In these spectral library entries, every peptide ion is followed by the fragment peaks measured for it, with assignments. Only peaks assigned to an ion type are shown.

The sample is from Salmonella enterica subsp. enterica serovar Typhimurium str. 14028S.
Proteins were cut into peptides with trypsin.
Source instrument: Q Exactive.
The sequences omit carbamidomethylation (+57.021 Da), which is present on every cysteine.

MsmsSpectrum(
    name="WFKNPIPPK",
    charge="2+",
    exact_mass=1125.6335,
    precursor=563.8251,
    msms=[(84.081,107,"Imm-K-NH3"),(86.097,160,"Imm-L/I"),(129.102,174,"y1-H2O"),(130.086,58,"y1-NH3"),(147.113,117,"y1"),(159.092,185,"Imm-W"),(244.166,223,"y2"),(306.160,138,"a2"),(325.187,58,"internal NPI"),(341.218,1000,"y3"),(453.281,94,"internal KNPI"),(551.352,94,"y5"),(576.295,80,"b4"),(665.396,88,"y6"),(673.343,92,"b5"),(786.423,167,"b6"),(793.491,147,"y7")]
)
Est. probability: 99%